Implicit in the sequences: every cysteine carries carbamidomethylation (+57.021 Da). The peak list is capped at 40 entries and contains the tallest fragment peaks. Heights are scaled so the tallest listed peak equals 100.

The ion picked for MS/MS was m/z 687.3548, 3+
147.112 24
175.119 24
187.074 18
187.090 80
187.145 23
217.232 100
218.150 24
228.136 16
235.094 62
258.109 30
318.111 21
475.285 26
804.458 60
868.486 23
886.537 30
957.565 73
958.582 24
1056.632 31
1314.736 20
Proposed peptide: MMDAAAGVEQVAANIIKEAK (prob. 0.90)
Modifications: none | Elemental formula: C87H150N24O29S2 | Calculated mass: 2059.0442 Da | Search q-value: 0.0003 | Neutral mass: 2059.043 Da | Order not fixed by the main ion series: M1-Q10, A13-I16, K17-E18
Peak assignments:
ion	m/z
y1	147.112
y2	218.150
y4	475.285
y8	886.537
y9	957.565
y10	1056.632
a2	235.094
AGV internal	228.136
DAA internal	258.109
MDA internal	318.111

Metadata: The sample was taken from Streptococcus mutans serotype C. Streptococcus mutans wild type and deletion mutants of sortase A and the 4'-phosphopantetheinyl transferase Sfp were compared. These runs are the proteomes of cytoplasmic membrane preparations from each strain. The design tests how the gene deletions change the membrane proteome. Sample details: material: cytoplasmic membrane; medium: Terleckyj defined medium; genotype: sfp deletion. The proteins had been digested by trypsin. Instrument used: Q Exactive HF.